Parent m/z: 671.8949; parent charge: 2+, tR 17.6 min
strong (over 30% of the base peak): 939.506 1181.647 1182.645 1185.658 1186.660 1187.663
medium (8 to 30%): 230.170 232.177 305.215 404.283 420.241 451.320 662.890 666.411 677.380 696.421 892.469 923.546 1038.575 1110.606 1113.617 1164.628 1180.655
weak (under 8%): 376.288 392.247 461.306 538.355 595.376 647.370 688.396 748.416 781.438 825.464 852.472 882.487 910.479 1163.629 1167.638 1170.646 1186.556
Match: (tmtpro)-VGGETGSK(tmtpro)
Reliability: 99%
Chemical formula: C45[13C]14H101N11[15N]4O19; Intensity explained: 24%; Bonds covered: 7 of 7; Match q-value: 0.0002; Protein: Peptidyl-glycine alpha-amidating monooxygenase (Pam, P97467); Location: 157-164; Measured neutral mass: 1341.775 Da
Ions assigned:
305.215,tag ion
376.288,a1
404.283,b1
451.320,y1
461.306,b2
538.355,y2
595.376,y3
647.370,b4
662.890,precursor-H2O^2
696.421,y4
748.416,b5
825.464,y5
882.487,y6
892.469,b7
939.506,y7

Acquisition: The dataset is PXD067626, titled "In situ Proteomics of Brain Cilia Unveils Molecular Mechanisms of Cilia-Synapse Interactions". The origin of the sample is Mus musculus. Experimental condition: extract: streptavidin-enriched biotinylated proteins; fraction: fraction 5. Protein digestion was performed with trypsin. Fragmentation method: HCD.